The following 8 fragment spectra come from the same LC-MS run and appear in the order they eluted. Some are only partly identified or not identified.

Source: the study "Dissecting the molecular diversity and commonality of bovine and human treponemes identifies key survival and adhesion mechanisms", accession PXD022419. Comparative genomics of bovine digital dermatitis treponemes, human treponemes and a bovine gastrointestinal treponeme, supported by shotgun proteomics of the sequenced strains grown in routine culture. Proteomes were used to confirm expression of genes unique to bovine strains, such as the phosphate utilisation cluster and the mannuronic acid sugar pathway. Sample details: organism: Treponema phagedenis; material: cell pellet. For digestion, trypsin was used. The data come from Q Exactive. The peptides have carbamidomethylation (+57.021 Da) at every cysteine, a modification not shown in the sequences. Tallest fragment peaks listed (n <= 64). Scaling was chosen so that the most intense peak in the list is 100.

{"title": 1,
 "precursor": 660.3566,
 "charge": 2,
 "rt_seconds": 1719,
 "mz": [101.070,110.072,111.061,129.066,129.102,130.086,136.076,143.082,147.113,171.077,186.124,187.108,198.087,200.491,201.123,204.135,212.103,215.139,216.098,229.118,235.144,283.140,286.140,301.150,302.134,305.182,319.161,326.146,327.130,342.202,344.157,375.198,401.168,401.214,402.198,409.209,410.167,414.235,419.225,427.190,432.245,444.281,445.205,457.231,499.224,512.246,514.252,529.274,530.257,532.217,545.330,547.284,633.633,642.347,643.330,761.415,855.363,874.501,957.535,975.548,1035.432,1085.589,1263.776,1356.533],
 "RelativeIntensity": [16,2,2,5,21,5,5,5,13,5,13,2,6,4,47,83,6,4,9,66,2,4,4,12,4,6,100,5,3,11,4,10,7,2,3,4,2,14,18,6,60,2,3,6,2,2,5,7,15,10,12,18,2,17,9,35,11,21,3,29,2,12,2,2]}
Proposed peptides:
1. NTQTLTIQNTGK at M+1 (0.99)
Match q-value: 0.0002; Precursor neutral mass: 1318.699 Da (M+1 peak)
Fragment assignments: y1 147.113 | y2 204.135 | y3 305.182 | y4 419.225 | y5 547.284 | y7 761.415 | y8 874.501 | y9 975.548 | b2 216.098 | b3 344.157 | b4 445.205 | y1-H2O 129.102 | y1-NH3 130.086 | y2-H2O 186.124 | y2-NH3 187.108 | y4-H2O 401.214 | y4-NH3 402.198 | y5-H2O 529.274 | y5-NH3 530.257 | y9-H2O 957.535 | y10-H2O 1085.589 | b2-H2O 198.087 | b3-H2O 326.146 | b3-NH3 327.130 | b4-H2O 427.190 | internal-TL 215.139 | Q immonium 101.070

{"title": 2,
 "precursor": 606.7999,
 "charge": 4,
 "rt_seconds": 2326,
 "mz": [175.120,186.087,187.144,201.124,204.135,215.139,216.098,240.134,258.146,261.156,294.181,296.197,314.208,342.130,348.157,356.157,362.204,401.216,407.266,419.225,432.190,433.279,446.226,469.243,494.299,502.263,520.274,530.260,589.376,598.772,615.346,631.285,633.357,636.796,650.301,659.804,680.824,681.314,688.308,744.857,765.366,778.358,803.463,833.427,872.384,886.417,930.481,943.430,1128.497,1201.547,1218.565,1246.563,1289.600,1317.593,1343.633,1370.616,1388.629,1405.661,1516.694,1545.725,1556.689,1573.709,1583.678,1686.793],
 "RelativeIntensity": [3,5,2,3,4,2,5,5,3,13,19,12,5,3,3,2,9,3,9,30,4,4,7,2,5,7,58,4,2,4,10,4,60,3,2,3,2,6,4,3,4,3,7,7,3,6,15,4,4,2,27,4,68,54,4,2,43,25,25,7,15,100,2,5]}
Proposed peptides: no peptide assigned
Precursor neutral mass: 2423.170 Da

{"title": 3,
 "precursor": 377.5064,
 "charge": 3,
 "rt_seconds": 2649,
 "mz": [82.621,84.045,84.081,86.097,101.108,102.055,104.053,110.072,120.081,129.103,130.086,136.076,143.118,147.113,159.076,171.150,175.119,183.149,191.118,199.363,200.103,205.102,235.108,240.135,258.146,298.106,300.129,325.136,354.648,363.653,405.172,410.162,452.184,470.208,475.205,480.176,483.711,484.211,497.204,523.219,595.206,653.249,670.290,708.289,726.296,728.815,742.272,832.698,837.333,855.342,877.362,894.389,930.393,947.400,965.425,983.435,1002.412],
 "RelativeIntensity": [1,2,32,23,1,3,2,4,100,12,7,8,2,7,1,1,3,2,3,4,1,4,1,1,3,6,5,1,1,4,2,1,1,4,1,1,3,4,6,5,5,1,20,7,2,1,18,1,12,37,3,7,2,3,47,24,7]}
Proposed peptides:
1. FAQIEDLEK with a calcium ion in place of two protons (+37.947 Da) (unlocalised) (0.85)
2. another sequence or form (0.15)
Precursor neutral mass: 1129.497 Da
Fragment assignments: y1 147.113 | y8 983.435 | b6 742.272 | b7 855.342 | y1-H2O 129.103 | y1-NH3 130.086 | y2-H2O 258.146 | y5-H2O 653.249 | y7-H2O 894.389 | y8-H2O 965.425 | y8-NH3++ 483.711 | b7-H2O 837.333 | a2 191.118 | internal-AQ 200.103 | internal-AQIE[+37.9469] 480.176 | E-H2O immonium 84.045 | K-NH3 immonium 84.081 | L/I immonium 86.097 | K immonium 101.108 | E immonium 102.055 | F immonium 120.081

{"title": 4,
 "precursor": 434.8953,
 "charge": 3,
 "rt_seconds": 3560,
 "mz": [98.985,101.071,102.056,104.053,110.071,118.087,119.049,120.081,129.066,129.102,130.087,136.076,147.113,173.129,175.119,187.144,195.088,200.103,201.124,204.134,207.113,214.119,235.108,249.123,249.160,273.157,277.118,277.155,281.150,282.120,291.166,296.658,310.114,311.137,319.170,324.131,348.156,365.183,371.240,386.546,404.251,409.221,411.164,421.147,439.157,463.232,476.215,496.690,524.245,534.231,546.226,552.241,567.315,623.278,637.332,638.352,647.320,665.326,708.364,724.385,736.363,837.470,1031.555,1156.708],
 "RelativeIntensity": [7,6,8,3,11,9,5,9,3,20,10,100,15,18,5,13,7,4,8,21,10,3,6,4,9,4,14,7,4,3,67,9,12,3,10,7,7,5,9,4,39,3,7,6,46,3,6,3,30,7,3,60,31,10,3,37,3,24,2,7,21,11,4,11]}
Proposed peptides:
1. N[+0.9840]GHEILAYLSGK (0.98)
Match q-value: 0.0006; Precursor neutral mass: 1301.664 Da
Fragment assignments: y1 147.113 | y2 204.134 | y3 291.166 | y4 404.251 | y5 567.315 | y6 638.352 | b3 310.114 | b4 439.157 | b5 552.241 | b6 665.326 | b7 736.363 | y1-H2O 129.102 | y1-NH3 130.087 | y3-H2O 273.157 | b4-H2O 421.147 | b5-H2O 534.231 | b6-H2O 647.320 | a3 282.120 | a4 411.164 | a5 524.245 | a6 637.332 | a7 708.364 | internal-LS-CO 173.129 | internal-GH 195.088 | internal-LS 201.124 | internal-AY-CO 207.113 | internal-AY 235.108 | internal-YL-CO 249.160 | internal-YL 277.155 | internal-GHE 324.131 | E immonium 102.056 | H immonium 110.071 | Y immonium 136.076

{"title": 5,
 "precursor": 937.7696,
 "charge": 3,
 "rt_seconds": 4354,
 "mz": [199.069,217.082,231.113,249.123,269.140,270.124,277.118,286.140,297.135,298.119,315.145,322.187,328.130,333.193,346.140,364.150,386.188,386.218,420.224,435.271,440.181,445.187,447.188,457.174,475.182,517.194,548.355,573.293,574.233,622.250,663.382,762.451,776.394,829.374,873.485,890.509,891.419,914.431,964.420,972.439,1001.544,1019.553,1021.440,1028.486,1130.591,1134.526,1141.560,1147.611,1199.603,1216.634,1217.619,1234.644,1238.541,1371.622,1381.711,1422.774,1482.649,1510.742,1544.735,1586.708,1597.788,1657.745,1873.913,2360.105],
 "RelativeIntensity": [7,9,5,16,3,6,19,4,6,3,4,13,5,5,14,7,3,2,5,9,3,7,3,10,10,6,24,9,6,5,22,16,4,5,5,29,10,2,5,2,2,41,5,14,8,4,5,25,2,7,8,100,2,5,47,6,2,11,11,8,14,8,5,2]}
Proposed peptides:
1. QWFEYLDGIASQDDLHDENISWK at M+2 (0.99)
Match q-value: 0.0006; Precursor neutral mass: 2810.287 Da (M+2 peak)
Fragment assignments: y2 333.193 | y3 420.224 | y6 776.394 | y7 891.419 | y8 1028.486 | y9 1141.560 | y11 1371.622 | y13 1586.708 | y14 1657.745 | y14++ 829.374 | y16++ 914.431 | b2 315.145 | y12-NH3 1482.649 | b2-H2O 297.135 | b2-NH3 298.119 | b3-NH3 445.187 | b4-NH3 574.233 | b7-H2O 964.420 | b8-H2O 1021.440 | b9-H2O 1134.526

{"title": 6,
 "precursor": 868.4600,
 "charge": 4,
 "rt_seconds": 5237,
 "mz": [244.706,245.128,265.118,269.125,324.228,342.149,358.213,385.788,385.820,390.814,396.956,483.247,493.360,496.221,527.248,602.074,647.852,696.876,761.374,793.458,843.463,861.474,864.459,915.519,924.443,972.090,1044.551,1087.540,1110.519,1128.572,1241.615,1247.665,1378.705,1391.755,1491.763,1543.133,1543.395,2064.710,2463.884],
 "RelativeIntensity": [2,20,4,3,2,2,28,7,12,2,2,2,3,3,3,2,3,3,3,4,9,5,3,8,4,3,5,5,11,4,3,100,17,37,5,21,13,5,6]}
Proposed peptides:
1. ILTAADLYPLLITDN[+0.9840]TWYPHIEPLTIQSEK at M+1 (0.50)
2. ILTAADLYPLLITDNTWYPHIEPLTIQSEK at M+2 (0.05)
3. another sequence or form (0.45)
Precursor neutral mass: 3469.811 Da (M+1 peak)
Fragment assignments, taking the likeliest candidate: y8 915.519 | y9 1044.551 | y11++ 647.852 | y12 1391.755 | b8 861.474 | y21-H2O++ 1247.665 | y25-H2O++ 1491.763 | b8-H2O 843.463 | internal-PLL 324.228

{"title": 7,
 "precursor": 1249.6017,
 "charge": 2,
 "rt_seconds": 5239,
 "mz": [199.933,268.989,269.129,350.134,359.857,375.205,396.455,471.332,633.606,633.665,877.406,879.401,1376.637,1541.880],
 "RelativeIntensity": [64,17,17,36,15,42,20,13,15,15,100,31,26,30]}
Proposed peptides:
1. SFDLSSQATLDDFSSLMLYPMK at M+2 (0.60)
2. another sequence or form (0.40)
Precursor neutral mass: 2497.189 Da (M+2 peak)
Fragment assignments: y3 375.205 | b3 350.134

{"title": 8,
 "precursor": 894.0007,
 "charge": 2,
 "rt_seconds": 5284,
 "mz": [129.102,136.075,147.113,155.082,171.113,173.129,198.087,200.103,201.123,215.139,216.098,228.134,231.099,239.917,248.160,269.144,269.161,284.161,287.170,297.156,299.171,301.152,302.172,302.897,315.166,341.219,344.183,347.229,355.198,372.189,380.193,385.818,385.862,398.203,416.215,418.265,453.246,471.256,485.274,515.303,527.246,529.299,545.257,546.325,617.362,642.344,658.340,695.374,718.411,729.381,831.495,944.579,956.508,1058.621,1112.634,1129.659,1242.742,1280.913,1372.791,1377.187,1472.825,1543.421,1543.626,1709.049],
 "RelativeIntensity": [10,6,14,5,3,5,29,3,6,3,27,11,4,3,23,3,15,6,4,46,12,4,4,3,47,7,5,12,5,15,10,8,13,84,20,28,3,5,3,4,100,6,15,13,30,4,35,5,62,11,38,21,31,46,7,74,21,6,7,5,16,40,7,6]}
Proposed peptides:
1. [+43.0058]-ATVTELANLITAQAVTK (0.90)
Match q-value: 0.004; Precursor neutral mass: 1785.987 Da
Fragment assignments: y1 147.113 | y2 248.160 | y3 347.229 | y4 418.265 | y5 546.325 | y6 617.362 | y7 718.411 | y8 831.495 | y9 944.579 | y10 1058.621 | y11 1129.659 | y12 1242.742 | y14 1472.825 | b2 216.098 | b3 315.166 | b4 416.215 | b5 545.257 | b6 658.340 | b7 729.381 | b9 956.508 | y1-H2O 129.102 | y5-NH3 529.299 | y11-NH3 1112.634 | b2-H2O 198.087 | b3-H2O 297.156 | b4-H2O 398.203 | b5-H2O 527.246 | a3 287.170 | internal-AV 171.113 | internal-TV-CO 173.129 | internal-AQ 200.103 | internal-TV 201.123 | internal-IT 215.139 | internal-NL 228.134 | internal-TE 231.099 | internal-TVT-H2O 284.161 | internal-LAN 299.171 | internal-TAQ 301.152 | internal-TVT 302.172 | internal-NLI 341.219 | internal-TEL 344.183 | internal-TAQA 372.189